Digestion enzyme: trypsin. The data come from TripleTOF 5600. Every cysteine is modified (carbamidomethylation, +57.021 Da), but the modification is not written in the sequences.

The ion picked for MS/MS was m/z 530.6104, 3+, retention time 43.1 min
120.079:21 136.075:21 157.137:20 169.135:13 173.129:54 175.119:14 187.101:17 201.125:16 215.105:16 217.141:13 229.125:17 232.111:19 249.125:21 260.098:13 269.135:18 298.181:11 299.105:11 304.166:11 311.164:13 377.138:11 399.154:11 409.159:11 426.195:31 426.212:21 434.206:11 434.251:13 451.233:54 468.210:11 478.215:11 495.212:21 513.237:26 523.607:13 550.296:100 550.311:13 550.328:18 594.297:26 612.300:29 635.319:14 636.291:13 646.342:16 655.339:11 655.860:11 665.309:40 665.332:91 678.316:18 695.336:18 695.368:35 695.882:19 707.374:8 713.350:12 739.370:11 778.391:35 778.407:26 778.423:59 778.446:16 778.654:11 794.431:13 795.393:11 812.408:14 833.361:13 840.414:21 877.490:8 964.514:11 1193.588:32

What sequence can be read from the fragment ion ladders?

For precursor m/z 530.6104 and charge 3+: neutral mass 1588.809 Da.

Beginning at water plus a proton (19.018), read the y ions from the C-terminus:
y1 175.119: +156.101 = R
y2 304.166: +129.047 = E
y3 451.233: +147.067 = F
y4 550.296: +99.063 = V
y5 665.332: +115.036 = D
y6 778.407: +113.075 = L/I
y7 877.490: +99.083 = V
y8 964.514: +87.024 = S
y10 1193.588: +229.074 = a gap that fits D + N (order open)
Last y -> MH+ (whole peptide): 396.23 = a gap, left open

b ladder, starting at 1.007 for a proton, read from the N-terminus:
b2 201.125: +200.118 = a gap that fits L/I + S, or T + V (order open)
b3 298.181: +97.056 = P
b ion 713.350: +415.169 = a gap, left open
b ion 812.408: +99.058 = V

Between the cleavages of b 298.181 and y 1193.588, by the precursor mass: 99.05 = V

These singly charged ions give only part of the sequence: [200.118 Da]PV[229.074 Da]SVLDVFER. L = Leu or Ile.

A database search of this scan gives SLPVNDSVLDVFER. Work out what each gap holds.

The gap of 200.118 is SL, calculated 200.116.
The gap of 229.074 is ND, calculated 229.070.
Peptide mass: 1588.810 Da (calculated).

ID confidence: 0.99
Interpreted peaks:
120.079  immonium F
173.129  a2
175.119  y1
201.125  b2
298.181  b3
304.166  y2
434.206  y3-NH3
451.233  y3
513.237  int PVNDS
550.296  y4
612.300  int PVNDSV
665.332  y5
695.336  b7-H2O
695.368  y12²⁺
713.350  b7
778.407  y6
795.393  b8-NH3
812.408  b8
877.490  y7
964.514  y8
1193.588  y10